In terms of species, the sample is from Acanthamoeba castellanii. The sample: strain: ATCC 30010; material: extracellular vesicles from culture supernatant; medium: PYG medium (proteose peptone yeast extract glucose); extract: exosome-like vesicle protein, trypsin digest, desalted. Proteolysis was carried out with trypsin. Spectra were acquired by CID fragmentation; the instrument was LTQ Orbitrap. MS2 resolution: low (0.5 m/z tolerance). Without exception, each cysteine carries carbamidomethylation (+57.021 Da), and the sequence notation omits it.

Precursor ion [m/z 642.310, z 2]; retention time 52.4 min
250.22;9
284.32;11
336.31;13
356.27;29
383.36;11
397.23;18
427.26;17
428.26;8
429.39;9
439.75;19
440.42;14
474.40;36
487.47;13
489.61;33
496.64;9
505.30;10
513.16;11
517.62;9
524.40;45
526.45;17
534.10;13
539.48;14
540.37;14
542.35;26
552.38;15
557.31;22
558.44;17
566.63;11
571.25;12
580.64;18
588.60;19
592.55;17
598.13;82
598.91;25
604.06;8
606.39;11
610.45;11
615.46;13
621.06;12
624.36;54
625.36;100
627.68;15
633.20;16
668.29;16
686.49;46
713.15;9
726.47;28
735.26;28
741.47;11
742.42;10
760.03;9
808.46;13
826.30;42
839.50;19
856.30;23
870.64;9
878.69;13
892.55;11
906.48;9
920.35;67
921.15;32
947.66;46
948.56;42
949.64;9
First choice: TVPFLQSNFCA
Confidence in the match: high, 98%
Modifications: only the fixed ones | Chemical formula: C58H86N14O17S | Share of listed intensity explained: 17% | Backbone bonds with an ion: 5 of 10 | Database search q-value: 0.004 | Source protein: Carboxylic ester hydrolase (ACA1_183640, L8H9L6) | Position in protein: 501-511 | Species: Acanthamoeba castellanii | Neutral mass: 1282.605 Da
Matched peaks: y2 +CA = 250.22, y3 +F = 397.23, y5 +SN = 598.13, y6 +Q = 726.47, y7 +L = 839.50, b6 = 686.49, b4-H2O = 427.26, b5-H2O = 540.37